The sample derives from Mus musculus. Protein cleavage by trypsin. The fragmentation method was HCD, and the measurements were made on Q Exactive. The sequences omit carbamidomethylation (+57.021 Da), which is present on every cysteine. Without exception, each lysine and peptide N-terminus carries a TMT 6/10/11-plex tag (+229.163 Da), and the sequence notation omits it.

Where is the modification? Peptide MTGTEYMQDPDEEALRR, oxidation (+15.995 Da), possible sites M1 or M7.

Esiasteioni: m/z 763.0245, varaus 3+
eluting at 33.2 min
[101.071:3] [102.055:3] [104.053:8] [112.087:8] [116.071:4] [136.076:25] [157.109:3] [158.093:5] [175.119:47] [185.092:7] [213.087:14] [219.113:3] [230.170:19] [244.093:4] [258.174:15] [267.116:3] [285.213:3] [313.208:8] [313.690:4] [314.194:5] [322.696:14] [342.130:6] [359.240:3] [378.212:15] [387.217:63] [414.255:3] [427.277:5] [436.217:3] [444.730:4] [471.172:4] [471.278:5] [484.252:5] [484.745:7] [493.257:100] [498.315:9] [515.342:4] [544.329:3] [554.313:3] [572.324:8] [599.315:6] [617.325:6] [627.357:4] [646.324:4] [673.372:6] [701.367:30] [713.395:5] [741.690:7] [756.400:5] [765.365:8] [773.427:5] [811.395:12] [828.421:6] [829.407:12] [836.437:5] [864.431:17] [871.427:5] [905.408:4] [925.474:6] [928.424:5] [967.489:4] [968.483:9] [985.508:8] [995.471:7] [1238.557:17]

The peptide is M[+15.9949]TGTEYMQDPDEEALRR, with the modification on M1. b5 at 765.365, y15^2+ at 905.408 and b6 at 928.424 can be explained by M1 but not by M7.

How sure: 0.99
Fragment matches: 493.257 y8^2+, 387.217 y6^2+, 175.119 y1, 701.367 b5-CH4SO, 136.076 immonium Y, 230.170 intact tag, 1238.557 b9-CH4SO, 864.431 b6-CH4SO, 378.212 y6-H2O^2+, 258.174 y4^2+, 322.696 y5^2+, 213.087 int(DP), 968.483 y8-NH3, 498.315 y4-NH3, 572.324 b4-CH4SO, 112.087 immonium R-NH3, 104.053 immonium M, 765.365 b5, 985.508 y8, 313.208 y2-H2O, 484.745 y8-NH3^2+, 741.690 precursor-CH4SO^3+, 185.092 int(DP-CO), 995.471 b7-CH4SO, 342.130 int(PDE), 871.427 y7-NH3, 471.278 b3-CH4SO, 427.277 y3-NH3, 756.400 y6-NH3, 314.194 y2-NH3, 773.427 y6, 928.424 b6, 484.252 y8-H2O^2+, 158.093 y1-NH3, 627.357 y5-NH3, 905.408 y15^2+, 444.730 y7^2+, 244.093 int(QD), 515.342 y4, 967.489 y8-H2O, 313.690 y5-H2O^2+, 471.172 int(PDEE), 102.055 immonium E, 414.255 b2-CH4SO, 157.109 y1-H2O, 101.071 immonium Q, 436.217 y7-NH3^2+